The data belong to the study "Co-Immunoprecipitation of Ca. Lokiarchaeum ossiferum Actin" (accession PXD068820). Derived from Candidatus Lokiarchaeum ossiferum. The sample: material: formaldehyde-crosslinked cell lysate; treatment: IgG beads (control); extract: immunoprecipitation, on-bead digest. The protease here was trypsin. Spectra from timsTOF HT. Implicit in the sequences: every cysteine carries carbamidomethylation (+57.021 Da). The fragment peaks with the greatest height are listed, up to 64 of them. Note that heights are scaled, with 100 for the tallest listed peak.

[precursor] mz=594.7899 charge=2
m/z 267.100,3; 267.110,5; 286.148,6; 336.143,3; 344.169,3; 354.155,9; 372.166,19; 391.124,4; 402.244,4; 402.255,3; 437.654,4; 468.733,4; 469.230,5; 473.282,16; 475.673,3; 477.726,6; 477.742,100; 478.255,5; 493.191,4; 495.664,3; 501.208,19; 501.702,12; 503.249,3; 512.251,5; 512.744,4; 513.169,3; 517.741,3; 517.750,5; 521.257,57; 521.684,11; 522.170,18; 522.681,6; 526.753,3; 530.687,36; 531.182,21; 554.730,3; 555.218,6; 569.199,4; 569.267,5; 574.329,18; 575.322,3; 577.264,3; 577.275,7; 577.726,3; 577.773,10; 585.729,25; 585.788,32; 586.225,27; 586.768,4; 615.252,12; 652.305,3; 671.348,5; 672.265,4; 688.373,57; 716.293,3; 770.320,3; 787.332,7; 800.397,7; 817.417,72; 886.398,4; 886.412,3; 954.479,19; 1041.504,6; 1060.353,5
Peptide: FSHENTAVQR
Assignment confidence: almost certain
Other candidates: none found
Chemical formula: C50H77N17O17; Calculated monoisotopic mass: 1187.5683 Da; Mass error: -2.6 ppm; Intensity explained: 65%; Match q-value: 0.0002; Source protein: NAD(P)H-quinone oxidoreductase subunit I, chloroplastic (NEF87_001209, A0ABY6HR14); Location: 539-548; Organism: Candidatus Lokiarchaeum; Observed mass: 1187.565 Da; Order not fixed by the main ion series: Q9-R10
Peak labels:
m/z 267.100,3 "unknown"; 267.110,5 "internal HE"; 286.148,6 "y2-NH3"; 336.143,3 "unknown"; 344.169,3 "a3"; 354.155,9 "b3-H2O"; 372.166,19 "b3"; 391.124,4 "unknown"; 402.244,4 "y3"; 402.255,3 "unknown"; 437.654,4 "unknown"; 468.733,4 "y8-H2O++"; 469.230,5 "y8-NH3++"; 473.282,16 "y4"; 475.673,3 "unknown"; 477.726,6 "unknown"; 477.742,100 "y8++"; 478.255,5 "unknown"; 493.191,4 "unknown"; 495.664,3 "unknown"; 501.208,19 "b4"; 501.702,12 "unknown"; 503.249,3 "unknown"; 512.251,5 "y9-H2O++"; 512.744,4 "y9-NH3++"; 513.169,3 "unknown"; 517.741,3 "unknown"; 517.750,5 "unknown"; 521.257,57 "y9++"; 521.684,11 "unknown"; 522.170,18 "unknown"; 522.681,6 "unknown"; 526.753,3 "unknown"; 530.687,36 "unknown"; 531.182,21 "unknown"; 554.730,3 "unknown"; 555.218,6 "unknown"; 569.199,4 "unknown"; 569.267,5 "unknown"; 574.329,18 "y5"; 575.322,3 "unknown"; 577.264,3 "unknown"; 577.275,7 "unknown"; 577.726,3 "unknown"; 577.773,10 "unknown"; 585.729,25 "unknown"; 585.788,32 "precursor-H2O++"; 586.225,27 "unknown"; 586.768,4 "unknown"; 615.252,12 "b5"; 652.305,3 "unknown"; 671.348,5 "y6-NH3"; 672.265,4 "unknown"; 688.373,57 "y6"; 716.293,3 "b6"; 770.320,3 "b7-NH3"; 787.332,7 "b7"; 800.397,7 "y7-NH3"; 817.417,72 "y7"; 886.398,4 "unknown"; 886.412,3 "b8"; 954.479,19 "y8"; 1041.504,6 "y9"; 1060.353,5 "unknown"